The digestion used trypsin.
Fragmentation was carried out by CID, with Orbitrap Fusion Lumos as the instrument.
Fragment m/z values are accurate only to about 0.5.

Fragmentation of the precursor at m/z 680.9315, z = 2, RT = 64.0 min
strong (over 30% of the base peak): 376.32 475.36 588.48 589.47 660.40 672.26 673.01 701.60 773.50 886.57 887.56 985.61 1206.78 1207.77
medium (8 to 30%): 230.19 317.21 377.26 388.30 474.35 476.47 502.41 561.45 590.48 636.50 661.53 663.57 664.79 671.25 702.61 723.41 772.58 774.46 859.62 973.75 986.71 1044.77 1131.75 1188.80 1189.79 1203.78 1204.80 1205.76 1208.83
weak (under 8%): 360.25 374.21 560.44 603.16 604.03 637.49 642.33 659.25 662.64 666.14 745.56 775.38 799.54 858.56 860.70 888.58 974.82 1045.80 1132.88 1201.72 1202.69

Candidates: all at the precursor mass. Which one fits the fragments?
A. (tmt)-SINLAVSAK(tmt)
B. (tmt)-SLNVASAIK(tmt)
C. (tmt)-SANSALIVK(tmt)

It's C: (tmt)-SANSALIVK(tmt). Match counts for b and y ions: 4 for A, 5 for B and 16 for C.

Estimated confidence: firm, 99%
Peaks accounted for:
| m/z | ion |
|---|---|
| 376.32 | y1 +K(tmt) |
| 475.36 | y2 +V |
| 588.48 | y3 +I |
| 701.60 | y4 +L |
| 772.58 | y5 +A |
| 859.62 | y6 +S |
| 973.75 | y7 +N |
| 1044.77 | y8 +A |
| 317.21 | b1 +(tmt)-S |
| 388.30 | b2 +A |
| 502.41 | b3 +N |
| 660.40 | b5 +SA |
| 773.50 | b6 +L |
| 886.57 | b7 +I |
| 985.61 | b8 +V |
| 642.33 | b5-H2O |
| 360.25 | a2 |
| 474.35 | a3 |
| 745.56 | a6 |
| 858.56 | a7 |
| 672.26 | parent-H2O²⁺ |
| 377.26 | y1 M+1 |
| 476.47 | y2 M+1 |
| 661.53 | b5 M+1 |
| 702.61 | y4 M+1 |
| 774.46 | b6 M+1 |
| 860.70 | y6 M+1 |
| 887.56 | b7 M+1 |
| 974.82 | y7 M+1 |
| 986.71 | b8 M+1 |
| 1045.80 | y8 M+1 |